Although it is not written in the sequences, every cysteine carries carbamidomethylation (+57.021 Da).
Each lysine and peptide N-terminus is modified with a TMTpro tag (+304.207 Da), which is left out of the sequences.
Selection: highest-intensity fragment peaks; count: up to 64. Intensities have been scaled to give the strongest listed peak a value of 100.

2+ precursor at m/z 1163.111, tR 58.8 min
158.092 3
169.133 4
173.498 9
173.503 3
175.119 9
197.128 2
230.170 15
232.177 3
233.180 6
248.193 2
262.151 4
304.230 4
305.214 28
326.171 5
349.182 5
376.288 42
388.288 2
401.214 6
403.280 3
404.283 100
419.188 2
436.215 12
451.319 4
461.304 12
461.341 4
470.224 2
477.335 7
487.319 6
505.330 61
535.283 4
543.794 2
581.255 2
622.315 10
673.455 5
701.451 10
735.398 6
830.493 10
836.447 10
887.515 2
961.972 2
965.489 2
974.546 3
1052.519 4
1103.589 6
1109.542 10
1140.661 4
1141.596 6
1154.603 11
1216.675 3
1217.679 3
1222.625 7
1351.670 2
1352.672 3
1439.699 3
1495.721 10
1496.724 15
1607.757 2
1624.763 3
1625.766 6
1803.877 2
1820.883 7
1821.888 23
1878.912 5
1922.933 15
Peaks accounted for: y1+ +R at 175.119, y2+ +S at 262.151, y3+ +S at 349.182, y4+ +S at 436.215, y5+ +V at 535.283, y6+ +S at 622.315, y7+ +L at 735.398, y8+ +T at 836.447, y9+ +E at 965.489, y10+ +S at 1052.519, y11+ +G at 1109.542, y12+ +I at 1222.625, y13+ +E at 1351.670, y15+ +GS at 1495.721, y16+ +E at 1624.763, y18+ +PV at 1820.883, b1+ +V at 404.283, b2+ +T at 505.330, b4+ +PV at 701.451, b5+ +E at 830.493, b6+ +G at 887.515, b7+ +S at 974.546, b8+ +E at 1103.589, b9+ +I at 1216.675, y1-NH3+ at 158.092, y4-NH3+ at 419.188, b2-H2O+ at 487.319, a1+ at 376.288, a2+ at 477.335, a4+ at 673.455, prec-NH3++ at 1154.603, internal PV-CO at 169.133, internal PV at 197.128, internal PVE at 326.171, internal PVEGS at 470.224, tag ion at 305.214, b9+ M+1 at 1217.679, y13+ M+1 at 1352.672, y15+ M+1 at 1496.724, y16+ M+1 at 1625.766
Candidate sequences: {"VTPVEGSEIGSETLSVSSSR": "very high, 99%"}
Mods: only the fixed ones
Formula: C91[13C]7H166N24[15N]2O38
Matched intensity: 76%
Protein match: Phospholipid phosphatase-related protein type 4 (Plppr4, Q7TMB7)
Position in protein: 708-727

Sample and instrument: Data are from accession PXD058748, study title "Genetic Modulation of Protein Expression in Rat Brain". The sample is from Rattus norvegicus. Sample details: material: whole brain. Digestion was done with trypsin. The measurements used Orbitrap Fusion as the mass spectrometer and HCD for fragmentation.